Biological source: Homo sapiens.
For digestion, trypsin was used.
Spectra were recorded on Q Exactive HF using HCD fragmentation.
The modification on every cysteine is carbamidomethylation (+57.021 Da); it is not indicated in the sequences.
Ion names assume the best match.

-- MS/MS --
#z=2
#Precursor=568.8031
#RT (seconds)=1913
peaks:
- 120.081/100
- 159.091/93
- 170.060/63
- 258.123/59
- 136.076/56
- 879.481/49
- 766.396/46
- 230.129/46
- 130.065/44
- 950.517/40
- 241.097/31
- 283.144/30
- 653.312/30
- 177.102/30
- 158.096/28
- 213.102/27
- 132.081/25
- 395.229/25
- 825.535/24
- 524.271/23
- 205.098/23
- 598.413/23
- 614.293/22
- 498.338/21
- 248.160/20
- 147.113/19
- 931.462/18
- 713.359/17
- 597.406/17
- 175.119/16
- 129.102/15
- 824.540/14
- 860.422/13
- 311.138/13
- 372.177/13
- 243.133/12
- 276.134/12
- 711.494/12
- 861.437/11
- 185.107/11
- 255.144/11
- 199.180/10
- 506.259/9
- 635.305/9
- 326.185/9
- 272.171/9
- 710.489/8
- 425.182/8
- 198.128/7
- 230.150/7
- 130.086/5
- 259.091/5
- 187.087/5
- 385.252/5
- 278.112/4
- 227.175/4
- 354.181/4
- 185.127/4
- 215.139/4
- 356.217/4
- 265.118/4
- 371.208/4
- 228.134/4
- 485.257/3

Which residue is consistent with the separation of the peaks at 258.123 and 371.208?
Delta = 113.085; match: leucine or isoleucine (L/I) (residue mass 113.084).

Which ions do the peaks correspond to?
147.113: y_1 +K; 248.160: y_2 +T; 395.229: y_3 +F; 524.271: y_4 +E; 653.312: y_5 +E; 766.396: y_6 +I; 879.481: y_7 +I; 950.517: y_8 +A; 258.123: b_2 +WA; 371.208: b_3 +I; 129.102: y_1-H2O; 130.086: y_1-NH3; 230.150: y_2-H2O; 506.259: y_4-H2O; 635.305: y_5-H2O; 230.129: a_2; 185.127: internal AI; 199.180: internal II-CO; 215.139: internal IE-CO; 227.175: internal II; 243.133: internal IE; 259.091: internal EE; 356.217: internal IIE; 372.177: internal IEE; 485.257: internal IIEE; 120.081: immonium F; 159.091: immonium W

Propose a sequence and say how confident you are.
WAIIEEFTK
Confidence: 99%